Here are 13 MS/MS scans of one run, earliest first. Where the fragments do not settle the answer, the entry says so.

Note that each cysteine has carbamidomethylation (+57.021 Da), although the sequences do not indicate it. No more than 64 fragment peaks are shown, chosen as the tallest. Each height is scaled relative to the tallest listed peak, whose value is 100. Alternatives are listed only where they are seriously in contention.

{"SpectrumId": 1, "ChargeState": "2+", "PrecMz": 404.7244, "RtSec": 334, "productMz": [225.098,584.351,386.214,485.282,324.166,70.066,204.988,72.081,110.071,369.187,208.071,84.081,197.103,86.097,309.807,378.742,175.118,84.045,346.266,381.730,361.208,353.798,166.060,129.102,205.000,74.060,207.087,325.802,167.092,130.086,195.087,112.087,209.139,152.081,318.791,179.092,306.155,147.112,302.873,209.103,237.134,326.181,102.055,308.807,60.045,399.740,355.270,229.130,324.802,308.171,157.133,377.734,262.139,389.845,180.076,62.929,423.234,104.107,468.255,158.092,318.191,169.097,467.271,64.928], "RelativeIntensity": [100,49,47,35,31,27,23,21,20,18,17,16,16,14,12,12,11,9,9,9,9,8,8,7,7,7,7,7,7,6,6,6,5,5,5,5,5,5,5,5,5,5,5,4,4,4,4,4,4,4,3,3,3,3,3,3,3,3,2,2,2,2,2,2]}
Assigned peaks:
- 175.118: y(1)
- 386.214: y(4)
- 485.282: y(5)
- 584.351: y(6)
- 361.208: y(7)^2
- 225.098: b(2)
- 324.166: b(3)
- 423.234: b(4)
- 158.092: y(1)-NH3
- 369.187: y(4)-NH3
- 468.255: y(5)-NH3
- 207.087: b(2)-H2O
- 306.155: b(3)-H2O
- 60.045: a(1)
- 197.103: a(2)
- 209.139: int HV-CO
- 237.134: int HV
- 70.066: immonium P
- 72.081: immonium V
- 110.071: immonium H
- 112.087: immonium R-NH3
Proposed sequence: SHVVPGGR - 99%
Theoretical neutral mass: 807.4351 Da
Share of listed intensity explained: 60%

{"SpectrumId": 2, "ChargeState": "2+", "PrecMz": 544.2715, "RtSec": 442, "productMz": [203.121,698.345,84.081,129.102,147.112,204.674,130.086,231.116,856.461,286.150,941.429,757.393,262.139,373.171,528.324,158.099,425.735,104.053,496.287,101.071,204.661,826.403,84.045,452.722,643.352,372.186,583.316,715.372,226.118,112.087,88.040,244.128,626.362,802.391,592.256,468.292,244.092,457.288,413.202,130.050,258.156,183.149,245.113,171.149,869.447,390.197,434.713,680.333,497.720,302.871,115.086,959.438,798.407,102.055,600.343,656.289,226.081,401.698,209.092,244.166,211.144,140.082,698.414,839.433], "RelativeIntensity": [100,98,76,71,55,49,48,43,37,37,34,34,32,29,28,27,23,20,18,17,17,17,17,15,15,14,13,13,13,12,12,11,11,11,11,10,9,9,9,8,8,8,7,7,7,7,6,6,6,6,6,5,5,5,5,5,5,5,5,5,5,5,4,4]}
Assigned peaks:
- 147.112: y(1)
- 262.139: y(2)
- 390.197: y(3)
- 592.256: y(5)
- 802.391: y(7)
- 401.698: y(7)^2
- 130.050: b(1)
- 286.150: b(2)
- 496.287: b(4)
- 583.316: b(5)
- 698.345: b(6)
- 826.403: b(7)
- 941.429: b(8)
- 129.102: y(1)-H2O
- 130.086: y(1)-NH3
- 244.128: y(2)-H2O
- 245.113: y(2)-NH3
- 372.186: y(3)-H2O
- 373.171: y(3)-NH3
- 680.333: b(6)-H2O
- 102.055: a(1)
- 258.156: a(2)
- 468.292: a(4)
- 798.407: a(7)
- 413.202: int PLSD
- 656.289: int PLSDQD
- 84.045: immonium Q-NH3
- 84.081: immonium K-NH3
- 88.040: immonium D
- 101.071: immonium Q
- 112.087: immonium R-NH3
Proposed sequence: (ac)-SRPLSDQDK - 99%
Theoretical neutral mass: 1086.5306 Da
Share of listed intensity explained: 56%

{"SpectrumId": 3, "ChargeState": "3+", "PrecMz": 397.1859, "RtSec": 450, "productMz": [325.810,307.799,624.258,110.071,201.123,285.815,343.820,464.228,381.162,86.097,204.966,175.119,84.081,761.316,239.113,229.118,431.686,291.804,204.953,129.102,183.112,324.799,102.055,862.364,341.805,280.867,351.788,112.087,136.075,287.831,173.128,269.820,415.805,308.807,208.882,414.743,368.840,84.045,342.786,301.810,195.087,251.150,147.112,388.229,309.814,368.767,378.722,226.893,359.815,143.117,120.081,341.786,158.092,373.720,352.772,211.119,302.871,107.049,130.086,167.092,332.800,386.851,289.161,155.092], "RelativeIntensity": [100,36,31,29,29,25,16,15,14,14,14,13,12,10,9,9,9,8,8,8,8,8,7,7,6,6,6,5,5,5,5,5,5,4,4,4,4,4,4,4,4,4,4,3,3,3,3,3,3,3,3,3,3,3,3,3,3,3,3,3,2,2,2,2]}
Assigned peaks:
- 175.119: y(1)
- 464.228: y(4)
- 624.258: y(5)
- 761.316: y(6)
- 381.162: y(6)^2
- 862.364: y(7)
- 431.686: y(7)^2
- 229.118: b(2)
- 158.092: y(1)-NH3
- 201.123: a(2)
- 84.045: immonium E-H2O
- 102.055: immonium E
- 110.071: immonium H
- 112.087: immonium R-NH3
Proposed sequence: VEVTHCGTMR - 99%
Theoretical neutral mass: 1188.5380 Da
Share of listed intensity explained: 32%

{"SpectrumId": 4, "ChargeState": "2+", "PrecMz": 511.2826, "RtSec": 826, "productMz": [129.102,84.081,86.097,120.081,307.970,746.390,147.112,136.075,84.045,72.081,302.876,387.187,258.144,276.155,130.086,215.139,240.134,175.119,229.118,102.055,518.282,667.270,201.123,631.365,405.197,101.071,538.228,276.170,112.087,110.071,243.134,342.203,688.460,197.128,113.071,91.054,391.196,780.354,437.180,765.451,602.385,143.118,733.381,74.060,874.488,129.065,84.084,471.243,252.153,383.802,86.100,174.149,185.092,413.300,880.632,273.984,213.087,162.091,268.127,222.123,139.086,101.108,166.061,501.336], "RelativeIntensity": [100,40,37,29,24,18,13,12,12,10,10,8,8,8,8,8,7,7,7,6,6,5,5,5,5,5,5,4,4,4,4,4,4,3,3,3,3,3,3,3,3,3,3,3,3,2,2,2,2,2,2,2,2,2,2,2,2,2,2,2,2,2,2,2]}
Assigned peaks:
- 147.112: y(1)
- 276.155: y(2)
- 405.197: y(3)
- 518.282: y(4)
- 631.365: y(5)
- 746.390: y(6)
- 874.488: y(7)
- 276.170: b(2)
- 391.196: b(3)
- 129.102: y(1)-H2O
- 130.086: y(1)-NH3
- 258.144: y(2)-H2O
- 387.187: y(3)-H2O
- 342.203: int DLI
- 471.243: int DLIE
- 84.045: immonium E-H2O
- 84.081: immonium K-NH3
- 86.097: immonium L/I
- 101.108: immonium K
- 102.055: immonium E
- 120.081: immonium F
Proposed sequence: FKDLIEEK - 99%
Theoretical neutral mass: 1020.5492 Da
Share of listed intensity explained: 63%

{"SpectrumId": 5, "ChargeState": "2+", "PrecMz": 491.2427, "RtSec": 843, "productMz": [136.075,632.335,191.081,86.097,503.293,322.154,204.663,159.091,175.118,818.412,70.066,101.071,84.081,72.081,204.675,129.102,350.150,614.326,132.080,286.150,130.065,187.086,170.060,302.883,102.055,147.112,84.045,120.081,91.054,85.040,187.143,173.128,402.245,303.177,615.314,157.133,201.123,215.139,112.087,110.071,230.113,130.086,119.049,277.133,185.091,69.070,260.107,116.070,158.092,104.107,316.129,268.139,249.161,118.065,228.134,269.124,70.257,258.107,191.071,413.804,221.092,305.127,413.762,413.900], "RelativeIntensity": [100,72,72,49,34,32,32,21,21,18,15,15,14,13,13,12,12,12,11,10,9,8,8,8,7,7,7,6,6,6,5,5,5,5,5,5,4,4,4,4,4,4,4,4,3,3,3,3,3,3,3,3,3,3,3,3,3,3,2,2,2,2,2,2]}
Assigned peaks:
- 175.118: y(1)
- 303.177: y(2)
- 402.245: y(3)
- 503.293: y(4)
- 632.335: y(5)
- 818.412: y(6)
- 350.150: b(2)
- 158.092: y(1)-NH3
- 286.150: y(2)-NH3
- 614.326: y(5)-H2O
- 615.314: y(5)-NH3
- 322.154: a(2)
- 173.128: int TV-CO
- 201.123: int TV
- 228.134: int VQ
- 316.129: int WE
- 72.081: immonium V
- 84.045: immonium E-H2O
- 101.071: immonium Q
- 102.055: immonium E
- 112.087: immonium R-NH3
- 136.075: immonium Y
- 159.091: immonium W
Proposed sequence: YWETVQR - 99%
Theoretical neutral mass: 980.4716 Da
Share of listed intensity explained: 54%

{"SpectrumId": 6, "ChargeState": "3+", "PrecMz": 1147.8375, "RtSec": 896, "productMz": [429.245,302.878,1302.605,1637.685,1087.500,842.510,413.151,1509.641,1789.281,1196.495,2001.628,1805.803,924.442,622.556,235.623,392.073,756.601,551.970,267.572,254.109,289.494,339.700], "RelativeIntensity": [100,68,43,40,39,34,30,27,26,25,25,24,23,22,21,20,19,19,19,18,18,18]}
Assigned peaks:
- 429.245: y(4)
- 924.442: y(9)
- 1087.500: y(10)
- 1302.605: y(12)
- 1196.495: b(11)
- 1509.641: b(14)
- 1637.685: b(15)
Proposed sequence: ASYSSGYQSHQGQQQPYNQSQYSSYGTPQGK - 60%; alternatively something else - 40%

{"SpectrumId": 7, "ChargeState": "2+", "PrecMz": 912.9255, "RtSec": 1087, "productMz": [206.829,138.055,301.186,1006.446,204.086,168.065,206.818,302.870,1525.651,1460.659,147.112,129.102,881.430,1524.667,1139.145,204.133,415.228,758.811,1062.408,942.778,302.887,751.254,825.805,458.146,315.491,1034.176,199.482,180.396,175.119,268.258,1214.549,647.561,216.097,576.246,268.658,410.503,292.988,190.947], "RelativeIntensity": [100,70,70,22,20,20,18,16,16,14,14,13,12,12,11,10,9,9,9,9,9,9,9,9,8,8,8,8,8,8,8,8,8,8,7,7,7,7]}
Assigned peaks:
- 147.112: y(1)
- 204.133: y(2)
- 301.186: y(3)
- 415.228: y(4)
- 1006.446: b(8)
- 1524.667: b(13)
- 129.102: y(1)-H2O
- 1460.659: b(13)-CH4SO
Proposed sequence: TEFDREIDM(ox)GSLNPGK - 90%
Theoretical neutral mass: 1823.8360 Da
Share of listed intensity explained: 27%

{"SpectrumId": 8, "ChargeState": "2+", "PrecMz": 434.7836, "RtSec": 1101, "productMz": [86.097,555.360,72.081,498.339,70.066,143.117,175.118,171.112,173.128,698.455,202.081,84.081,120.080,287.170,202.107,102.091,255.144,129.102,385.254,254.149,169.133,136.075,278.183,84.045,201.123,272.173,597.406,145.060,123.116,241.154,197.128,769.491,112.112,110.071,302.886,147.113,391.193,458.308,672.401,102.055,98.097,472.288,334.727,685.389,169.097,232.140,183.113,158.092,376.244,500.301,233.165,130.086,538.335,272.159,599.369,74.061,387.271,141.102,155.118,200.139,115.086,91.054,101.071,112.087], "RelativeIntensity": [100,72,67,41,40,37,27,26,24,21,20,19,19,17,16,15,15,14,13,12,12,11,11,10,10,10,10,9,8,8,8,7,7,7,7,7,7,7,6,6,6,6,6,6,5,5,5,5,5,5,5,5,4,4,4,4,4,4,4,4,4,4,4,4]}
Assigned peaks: none
Proposed sequence: no reliable match

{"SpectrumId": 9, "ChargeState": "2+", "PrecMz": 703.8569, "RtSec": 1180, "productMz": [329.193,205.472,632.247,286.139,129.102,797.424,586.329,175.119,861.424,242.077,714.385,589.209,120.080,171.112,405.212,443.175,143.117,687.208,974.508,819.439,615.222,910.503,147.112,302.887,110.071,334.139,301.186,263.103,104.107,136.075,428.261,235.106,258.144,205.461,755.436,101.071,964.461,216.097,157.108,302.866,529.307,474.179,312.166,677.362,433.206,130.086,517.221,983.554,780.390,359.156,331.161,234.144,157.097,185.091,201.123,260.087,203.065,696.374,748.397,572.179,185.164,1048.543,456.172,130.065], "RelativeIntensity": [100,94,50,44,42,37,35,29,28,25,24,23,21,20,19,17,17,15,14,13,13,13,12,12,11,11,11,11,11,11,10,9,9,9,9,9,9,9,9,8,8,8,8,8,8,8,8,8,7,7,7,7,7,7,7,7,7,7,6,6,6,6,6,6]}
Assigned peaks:
- 175.119: y(1)
- 329.193: y(3)
- 428.261: y(4)
- 529.307: y(5)
- 586.329: y(6)
- 714.385: y(7)
- 861.424: y(8)
- 974.508: y(9)
- 171.112: b(2)
- 286.139: b(3)
- 433.206: b(4)
- 157.108: y(1)-H2O
- 312.166: y(3)-NH3
- 696.374: y(7)-H2O
- 797.424: y(8)-CH4SO
- 910.503: y(9)-CH4SO
- 143.117: a(2)
- 258.144: a(3)
- 405.212: a(4)
- 334.139: int ADF
- 101.071: immonium Q
- 120.080: immonium F
Proposed sequence: VADFIM(ox)QGTVPGR - 99%
Theoretical neutral mass: 1405.7024 Da
Share of listed intensity explained: 46%

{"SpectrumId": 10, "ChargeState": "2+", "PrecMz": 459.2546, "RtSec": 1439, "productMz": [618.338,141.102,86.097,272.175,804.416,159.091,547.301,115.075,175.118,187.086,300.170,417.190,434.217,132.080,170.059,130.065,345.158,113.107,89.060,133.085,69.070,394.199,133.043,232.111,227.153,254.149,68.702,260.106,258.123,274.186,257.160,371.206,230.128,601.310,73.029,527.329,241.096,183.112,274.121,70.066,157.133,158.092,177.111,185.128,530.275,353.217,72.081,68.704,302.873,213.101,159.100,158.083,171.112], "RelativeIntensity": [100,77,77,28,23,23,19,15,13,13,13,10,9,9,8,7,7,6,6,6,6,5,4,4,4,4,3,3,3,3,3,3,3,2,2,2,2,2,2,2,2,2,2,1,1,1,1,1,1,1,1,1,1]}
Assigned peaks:
- 175.118: y(1)
- 274.186: y(2)
- 434.217: y(3)
- 547.301: y(4)
- 618.338: y(5)
- 804.416: y(6)
- 300.170: b(2)
- 371.206: b(3)
- 158.092: y(1)-NH3
- 257.160: y(2)-NH3
- 417.190: y(3)-NH3
- 530.275: y(4)-NH3
- 601.310: y(5)-NH3
- 394.199: y(6)-NH3^2
- 272.175: a(2)
- 157.133: int AI-CO
- 185.128: int AI
- 230.128: int WA-CO
- 232.111: int CV-CO
- 258.123: int WA
- 260.106: int CV
- 274.121: int IC
- 345.158: int AIC
- 72.081: immonium V
- 86.097: immonium L/I
- 133.043: immonium C(cam)
- 159.091: immonium W
Proposed sequence: IWAICVR - 99%
Theoretical neutral mass: 916.4953 Da
Share of listed intensity explained: 66%

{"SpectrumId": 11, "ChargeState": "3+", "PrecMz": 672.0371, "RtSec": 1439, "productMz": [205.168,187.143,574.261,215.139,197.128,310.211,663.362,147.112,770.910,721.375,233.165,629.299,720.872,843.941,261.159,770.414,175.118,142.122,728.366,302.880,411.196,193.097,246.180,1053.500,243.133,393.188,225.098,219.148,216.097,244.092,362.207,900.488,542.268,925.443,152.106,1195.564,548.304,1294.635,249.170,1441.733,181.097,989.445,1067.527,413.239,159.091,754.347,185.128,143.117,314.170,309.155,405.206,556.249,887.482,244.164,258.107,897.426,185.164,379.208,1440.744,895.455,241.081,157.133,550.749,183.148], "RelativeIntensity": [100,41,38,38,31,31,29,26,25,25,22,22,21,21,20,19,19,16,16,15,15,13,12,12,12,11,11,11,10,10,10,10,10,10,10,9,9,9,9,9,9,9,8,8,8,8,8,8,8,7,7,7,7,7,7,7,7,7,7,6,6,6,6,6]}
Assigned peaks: none
Proposed sequence: no peptide assigned

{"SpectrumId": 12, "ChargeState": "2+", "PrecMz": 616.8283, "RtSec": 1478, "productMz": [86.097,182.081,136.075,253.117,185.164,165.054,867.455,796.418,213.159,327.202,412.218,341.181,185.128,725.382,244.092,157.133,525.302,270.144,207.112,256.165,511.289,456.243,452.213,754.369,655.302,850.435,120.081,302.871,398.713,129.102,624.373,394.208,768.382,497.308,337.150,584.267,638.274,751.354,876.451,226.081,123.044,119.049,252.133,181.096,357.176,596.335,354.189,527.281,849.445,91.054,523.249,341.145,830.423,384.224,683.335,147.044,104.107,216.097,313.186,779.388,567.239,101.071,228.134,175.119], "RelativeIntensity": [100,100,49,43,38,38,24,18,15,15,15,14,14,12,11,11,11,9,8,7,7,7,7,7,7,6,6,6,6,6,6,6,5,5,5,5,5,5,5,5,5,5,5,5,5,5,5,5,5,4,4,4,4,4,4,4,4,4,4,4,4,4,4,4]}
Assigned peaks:
- 175.119: y(1)
- 313.186: b(4)
- 384.224: b(5)
Proposed sequence: AAAVAAAAAM(ox)RSR - 75%; alternatively something else - 25%

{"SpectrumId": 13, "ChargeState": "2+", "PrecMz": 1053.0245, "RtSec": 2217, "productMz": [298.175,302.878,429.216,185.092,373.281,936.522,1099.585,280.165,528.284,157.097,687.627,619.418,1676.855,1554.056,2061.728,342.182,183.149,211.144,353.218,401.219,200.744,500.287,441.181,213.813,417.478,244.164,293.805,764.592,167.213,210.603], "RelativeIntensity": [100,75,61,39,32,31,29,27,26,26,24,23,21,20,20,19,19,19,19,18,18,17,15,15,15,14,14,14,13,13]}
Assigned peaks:
- 373.281: y(3)
- 619.418: y(5)
- 936.522: y(8)
- 1099.585: y(9)
- 185.092: b(2)
- 298.175: b(3)
- 429.216: b(4)
- 528.284: b(5)
- 280.165: b(3)-H2O
- 157.097: a(2)
- 401.219: a(4)
- 500.287: a(5)
- 183.149: int PL-CO
- 211.144: int PL
- 342.182: int PLM
Proposed sequence: SPLMVNSNYYAMDFVLIK - 90%
Theoretical neutral mass: 2104.0373 Da
Share of listed intensity explained: 61%

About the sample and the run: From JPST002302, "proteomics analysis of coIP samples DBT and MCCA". Sample from Mus musculus. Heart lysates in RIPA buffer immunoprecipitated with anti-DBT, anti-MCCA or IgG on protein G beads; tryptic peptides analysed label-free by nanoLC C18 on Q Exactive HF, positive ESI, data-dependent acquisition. Recorded for this sample: genotype: wild type; treatment: IgG control pull-down. The peptides come from proteins digested with trypsin. Acquired with HCD fragmentation.